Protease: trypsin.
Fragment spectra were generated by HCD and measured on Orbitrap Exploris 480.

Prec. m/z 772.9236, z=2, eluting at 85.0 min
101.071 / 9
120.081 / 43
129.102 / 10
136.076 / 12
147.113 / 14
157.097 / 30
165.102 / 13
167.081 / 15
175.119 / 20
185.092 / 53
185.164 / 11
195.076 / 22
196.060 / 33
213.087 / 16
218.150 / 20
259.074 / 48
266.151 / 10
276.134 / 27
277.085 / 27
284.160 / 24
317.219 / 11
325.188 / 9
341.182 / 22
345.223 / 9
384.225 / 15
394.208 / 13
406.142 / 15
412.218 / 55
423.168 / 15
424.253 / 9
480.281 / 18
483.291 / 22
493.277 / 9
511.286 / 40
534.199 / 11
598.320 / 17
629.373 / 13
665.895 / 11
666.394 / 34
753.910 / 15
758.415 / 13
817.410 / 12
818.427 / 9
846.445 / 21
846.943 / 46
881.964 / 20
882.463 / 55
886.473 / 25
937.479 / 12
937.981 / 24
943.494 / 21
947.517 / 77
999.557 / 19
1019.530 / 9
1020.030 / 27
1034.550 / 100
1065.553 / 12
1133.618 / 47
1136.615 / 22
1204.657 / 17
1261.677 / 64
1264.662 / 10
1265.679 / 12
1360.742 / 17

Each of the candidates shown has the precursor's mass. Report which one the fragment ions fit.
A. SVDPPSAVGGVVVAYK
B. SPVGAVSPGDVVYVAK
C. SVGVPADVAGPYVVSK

(B)
How many b and y ions does each candidate match? 3 for A, 17 for B and 3 for C.

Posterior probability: 99%
What each peak is: 129.102: y1-H2O, 136.076: immonium Y, 147.113: y1, 157.097: a2, 167.081: b2-H2O, 185.092: b2, 218.150: y2, 266.151: b3-H2O, 284.160: b3, 317.219: y3, 325.188: int. PVGA, 341.182: b4, 384.225: a5, 394.208: b5-H2O, 412.218: b5, 424.253: int. PVGAV, 480.281: y4, 483.291: a6, 493.277: b6-H2O, 511.286: b6, 598.320: b7, 947.517: y9, 1034.550: y10, 1065.553: b12, 1133.618: y11, 1204.657: y12, 1261.677: y13, 1360.742: y14
Further peaks fit a co-eluting peptide: EM(ox)FQAGELQQHLQENGIAVR, 3+, precursor 772.05. Ions: 175.119: y1, 277.085: b2, 345.223: y3, 629.373: y6, 758.415: y7, 886.473: y8, 999.557: y9, 1136.615: y10